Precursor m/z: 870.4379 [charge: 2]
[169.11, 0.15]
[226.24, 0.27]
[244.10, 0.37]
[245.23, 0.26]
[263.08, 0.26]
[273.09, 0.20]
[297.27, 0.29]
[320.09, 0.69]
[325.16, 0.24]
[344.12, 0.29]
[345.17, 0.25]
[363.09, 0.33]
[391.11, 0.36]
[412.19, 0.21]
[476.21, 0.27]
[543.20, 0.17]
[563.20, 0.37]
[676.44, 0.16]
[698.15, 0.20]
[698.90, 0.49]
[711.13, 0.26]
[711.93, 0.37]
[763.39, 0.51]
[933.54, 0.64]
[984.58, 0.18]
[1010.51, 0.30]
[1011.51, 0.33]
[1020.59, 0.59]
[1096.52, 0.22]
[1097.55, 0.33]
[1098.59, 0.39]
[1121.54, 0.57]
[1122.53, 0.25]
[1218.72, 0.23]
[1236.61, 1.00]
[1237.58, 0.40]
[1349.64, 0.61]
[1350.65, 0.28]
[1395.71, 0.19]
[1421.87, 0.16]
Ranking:
1. FN[+0.9840]GALDTSGLSLSVETK, very high, 98%
Chemical formula: C75H122N18O29
Monoisotopic mass: 1738.8625 Da
Error: -0.7 ppm
Bonds covered: 11 of 16
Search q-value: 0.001
From protein: Apolipoprotein Bb, tandem duplicate 1 isoform X1 (apobb.1, A0A8M2B7H0)
Location: 1616-1632
Observed mass: 1738.861 Da
Peak assignments:
263.08 → b(2)
320.09 → b(3)
363.09 → a(4)
391.11 → b(4)
476.21 → y(4)
563.20 → y(5)
676.44 → y(6)
711.13 → y(14)++
763.39 → y(7)
933.54 → y(9)
1020.59 → y(10)
1121.54 → y(11)
1122.53 → y(11) iso1
1236.61 → y(12)
1237.58 → y(12) iso1
1349.64 → y(13)
1350.65 → y(13) iso1

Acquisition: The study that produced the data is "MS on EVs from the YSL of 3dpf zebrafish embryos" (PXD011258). Sample origin: Danio rerio. Sample conditions: material: extracellular vesicles. Cleaved with trypsin. These are HCD spectra acquired on LTQ Orbitrap. Fragment tolerance: 0.5 m/z.